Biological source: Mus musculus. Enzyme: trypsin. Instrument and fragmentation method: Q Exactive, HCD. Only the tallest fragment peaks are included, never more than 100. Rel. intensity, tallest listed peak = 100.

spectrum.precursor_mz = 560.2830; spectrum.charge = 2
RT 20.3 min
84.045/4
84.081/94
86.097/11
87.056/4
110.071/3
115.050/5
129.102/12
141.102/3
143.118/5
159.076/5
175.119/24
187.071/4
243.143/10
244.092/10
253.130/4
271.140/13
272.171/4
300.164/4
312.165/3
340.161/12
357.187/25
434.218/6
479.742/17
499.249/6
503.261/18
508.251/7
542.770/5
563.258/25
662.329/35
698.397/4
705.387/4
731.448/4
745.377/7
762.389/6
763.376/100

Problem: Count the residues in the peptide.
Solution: A total of 8 residues.

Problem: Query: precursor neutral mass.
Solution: (m/z − 1.00728) × 2 = 1118.551 Da.

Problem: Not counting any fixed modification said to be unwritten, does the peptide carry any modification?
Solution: Yes, it carries a diglycine remnant of ubiquitin on K2 and carbamidomethylation on C6.

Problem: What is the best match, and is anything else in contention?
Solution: {"NK[GG]TVEC[Carbamidomethyl]VR": "confident"}

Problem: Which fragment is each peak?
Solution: y1 at 175.12, y3 at 434.22, y4 at 563.26, y5 at 662.33, y6 at 763.38, y7^2 at 503.26, b2 at 357.19, b2-NH3 at 340.16, a1 at 87.06, immonium E-H2O at 84.05